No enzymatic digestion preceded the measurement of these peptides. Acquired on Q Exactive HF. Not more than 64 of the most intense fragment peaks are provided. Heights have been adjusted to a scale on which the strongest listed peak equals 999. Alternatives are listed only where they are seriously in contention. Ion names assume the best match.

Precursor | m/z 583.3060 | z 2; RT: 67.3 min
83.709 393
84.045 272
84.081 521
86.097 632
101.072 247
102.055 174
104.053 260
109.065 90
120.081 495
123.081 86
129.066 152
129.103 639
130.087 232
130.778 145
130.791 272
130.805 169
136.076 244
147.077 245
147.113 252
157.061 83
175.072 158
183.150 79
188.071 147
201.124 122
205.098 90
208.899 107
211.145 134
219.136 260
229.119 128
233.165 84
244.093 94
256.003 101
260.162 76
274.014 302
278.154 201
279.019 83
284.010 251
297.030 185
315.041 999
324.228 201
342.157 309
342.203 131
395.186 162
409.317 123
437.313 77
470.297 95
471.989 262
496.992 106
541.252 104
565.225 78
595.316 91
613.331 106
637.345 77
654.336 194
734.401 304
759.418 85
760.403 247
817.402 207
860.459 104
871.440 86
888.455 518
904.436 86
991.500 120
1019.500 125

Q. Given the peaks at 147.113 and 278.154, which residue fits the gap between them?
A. The peaks are 131.041 apart, matching methionine (M) with residue mass 131.040.

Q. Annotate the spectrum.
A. y_1 +K at 147.113, y_2 +M at 278.154, b_2 +EV at 229.119, b_5 +RDL at 613.331, b_6 +F at 760.403, b_7 +Q at 888.455, b_8 +M at 1019.500, y_1-H2O at 129.103, y_1-NH3 at 130.087, b_5-H2O at 595.316, b_7-NH3 at 871.440, a_1 at 102.055, a_2 at 201.124, a_7 at 860.459, a_8 at 991.500, E-H2O immonium at 84.045, K-NH3 immonium at 84.081, L/I immonium at 86.097, Q immonium at 101.072, M immonium at 104.053, F immonium at 120.081

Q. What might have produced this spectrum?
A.
* EVRDLFQMK	99%

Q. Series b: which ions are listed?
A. b2, b5, b6, b7 and b8.

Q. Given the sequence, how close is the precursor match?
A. m/z (calc) = 583.3053; error = +1.1 ppm.

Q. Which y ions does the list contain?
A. y1 and y2.

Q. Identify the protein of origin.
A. Uridine-cytidine kinase 2 (UCK2, Q9BZX2), residues 144 to 152.